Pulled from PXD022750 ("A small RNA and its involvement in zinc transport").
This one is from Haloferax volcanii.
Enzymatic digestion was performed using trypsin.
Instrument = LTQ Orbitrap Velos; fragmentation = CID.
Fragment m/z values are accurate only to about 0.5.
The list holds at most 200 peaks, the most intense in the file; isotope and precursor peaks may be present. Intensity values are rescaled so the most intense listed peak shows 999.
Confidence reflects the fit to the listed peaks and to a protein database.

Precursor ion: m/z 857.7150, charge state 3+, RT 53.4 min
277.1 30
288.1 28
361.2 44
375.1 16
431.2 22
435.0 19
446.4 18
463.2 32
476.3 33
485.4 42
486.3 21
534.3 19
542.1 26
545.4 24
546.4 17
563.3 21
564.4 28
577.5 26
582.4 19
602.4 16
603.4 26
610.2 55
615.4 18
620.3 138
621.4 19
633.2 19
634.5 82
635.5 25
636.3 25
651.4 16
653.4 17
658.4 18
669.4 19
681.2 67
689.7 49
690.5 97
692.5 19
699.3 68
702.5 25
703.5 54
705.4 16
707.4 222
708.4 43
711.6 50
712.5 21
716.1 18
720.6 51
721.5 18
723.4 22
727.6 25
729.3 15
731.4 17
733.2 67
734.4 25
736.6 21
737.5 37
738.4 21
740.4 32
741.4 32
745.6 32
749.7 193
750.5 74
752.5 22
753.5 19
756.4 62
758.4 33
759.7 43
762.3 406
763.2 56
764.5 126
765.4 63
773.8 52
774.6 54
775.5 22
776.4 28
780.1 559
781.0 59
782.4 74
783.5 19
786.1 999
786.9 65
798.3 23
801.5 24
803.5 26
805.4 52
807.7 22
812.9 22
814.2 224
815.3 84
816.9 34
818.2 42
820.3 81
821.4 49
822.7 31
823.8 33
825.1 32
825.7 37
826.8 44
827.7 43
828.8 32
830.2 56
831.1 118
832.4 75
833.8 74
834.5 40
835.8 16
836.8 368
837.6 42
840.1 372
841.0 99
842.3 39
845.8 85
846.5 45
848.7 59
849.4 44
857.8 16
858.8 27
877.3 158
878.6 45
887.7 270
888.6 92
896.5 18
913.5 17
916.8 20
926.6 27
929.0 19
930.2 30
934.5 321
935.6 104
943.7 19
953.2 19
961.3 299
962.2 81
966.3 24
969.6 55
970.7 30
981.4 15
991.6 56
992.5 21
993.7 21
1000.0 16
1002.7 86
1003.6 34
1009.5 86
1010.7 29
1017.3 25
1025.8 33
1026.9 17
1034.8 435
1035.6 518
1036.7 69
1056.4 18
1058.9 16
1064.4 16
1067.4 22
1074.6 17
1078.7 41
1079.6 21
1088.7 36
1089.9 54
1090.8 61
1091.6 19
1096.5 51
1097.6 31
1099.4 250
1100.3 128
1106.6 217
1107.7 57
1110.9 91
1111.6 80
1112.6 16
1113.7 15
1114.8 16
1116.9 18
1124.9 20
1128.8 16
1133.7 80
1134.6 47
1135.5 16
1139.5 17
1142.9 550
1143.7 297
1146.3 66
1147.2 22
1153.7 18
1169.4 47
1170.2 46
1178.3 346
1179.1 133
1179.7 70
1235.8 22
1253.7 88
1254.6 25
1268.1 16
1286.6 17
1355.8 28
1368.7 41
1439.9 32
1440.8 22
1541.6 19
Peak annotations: 545.4 (y(5)); 703.5 (y(7)); 832.4 (y(8)); 969.6 (y(9)); 634.5 (y(12) 2+); 749.7 (y(14) 2+); 814.2 (y(15) 2+); 887.7 (y(16) 2+); 961.3 (y(17) 2+); 1034.8 (y(18) 2+); 1099.4 (y(19) 2+); 1142.9 (y(20) 2+); 762.3 (y(20) 3+); 1178.3 (y(21) 2+); 786.1 (y(21) 3+); 288.1 (b(3)); 798.3 (b(7)); 934.5 (b(16) 2+); 1133.7 (y(20)-H2O 2+); 970.7 (y(9) isotope)
Suggested sequence: SEASEM(ox)M(ox)FETENALHEGTVLTGR [very strong, 99%]
PTMs: oxidation on M6 and oxidation on M7; Molecular formula: C105H167N29O42S2; Calculated mass: 2570.1265 Da; Precursor error: -1.3 ppm; Intensity explained: 33%; Cleavages seen: 13 of 22; Protein match: 2-ketoglutarate ferredoxin oxidoreductase subunit beta (G3A49_09720, A0A6C0UZH6); Position in protein: 242-264; Neutral mass: 2570.123 Da; Order not shown by the fragments: S1-E2, T10-E11, N12-L14, G17-T18, V19-R23